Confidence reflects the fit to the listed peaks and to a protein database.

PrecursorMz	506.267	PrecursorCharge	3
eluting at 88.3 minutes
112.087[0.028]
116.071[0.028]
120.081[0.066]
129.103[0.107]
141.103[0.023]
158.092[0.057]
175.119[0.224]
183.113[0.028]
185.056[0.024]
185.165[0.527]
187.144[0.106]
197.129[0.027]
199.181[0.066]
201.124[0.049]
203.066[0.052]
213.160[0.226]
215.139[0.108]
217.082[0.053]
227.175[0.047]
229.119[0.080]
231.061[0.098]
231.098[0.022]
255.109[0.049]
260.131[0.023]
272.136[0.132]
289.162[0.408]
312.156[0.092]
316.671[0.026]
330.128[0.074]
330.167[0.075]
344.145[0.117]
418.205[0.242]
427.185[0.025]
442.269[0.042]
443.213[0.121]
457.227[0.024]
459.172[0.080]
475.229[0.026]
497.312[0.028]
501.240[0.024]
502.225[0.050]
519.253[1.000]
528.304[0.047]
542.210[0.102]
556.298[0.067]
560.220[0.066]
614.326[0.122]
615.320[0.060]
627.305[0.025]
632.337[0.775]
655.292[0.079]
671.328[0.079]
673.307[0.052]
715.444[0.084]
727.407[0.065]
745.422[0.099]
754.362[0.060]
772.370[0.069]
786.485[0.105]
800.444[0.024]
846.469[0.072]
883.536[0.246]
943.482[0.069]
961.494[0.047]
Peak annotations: R-17 immonium 112.087, y1-17 158.092, y1 175.119, a2 185.165, int(TL-28) 187.144, int(TL-18) 197.129, int(LL-28) 199.181, int(DL-28) 201.124, int(DD-28) 203.066, b2 213.160, int(TL) 215.139, int(DT) 217.082, int(LL) 227.175, int(DL) 229.119, int(DD) 231.061, int(TE) 231.098, y4^2+ 260.131, y2-17 272.136, y2 289.162, int(LDT-18) 312.156, y5^2+ 316.671, int(VDD) 330.128, int(LDT) 330.167, int(DDL) 344.145, y3 418.205, b4 443.213, int(DDLD) 459.172, y4-18 501.240, y4-17 502.225, y4 519.253, a5 528.304, b5 556.298, y5-18 614.326, y5 632.337, b6 671.328, y6-18 727.407, y6 745.422, b7-18 754.362, b7 772.370, y7 846.469, y8-18 943.482, y8 961.494
Proposed sequence: LVDDLDTLLTENR
P(correct): 99%
Modifications: none
Share of listed intensity explained: 82%
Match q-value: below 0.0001
Source protein: NADH-quinone oxidoreductase subunit D (nuoD, A1B495)
Protein positions: 201-213
Taxon: Paracoccus denitrificans
Measured neutral mass: 1515.779 Da
Residues whose order the peaks leave open: L1-V2

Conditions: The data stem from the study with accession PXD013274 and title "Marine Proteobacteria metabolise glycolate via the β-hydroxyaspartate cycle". The biological source of the sample is Paracoccus denitrificans PD1222. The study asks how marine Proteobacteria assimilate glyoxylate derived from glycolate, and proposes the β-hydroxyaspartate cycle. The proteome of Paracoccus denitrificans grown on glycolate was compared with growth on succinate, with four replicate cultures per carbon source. Proteins were subjected to digestion with trypsin. Run on Q Exactive.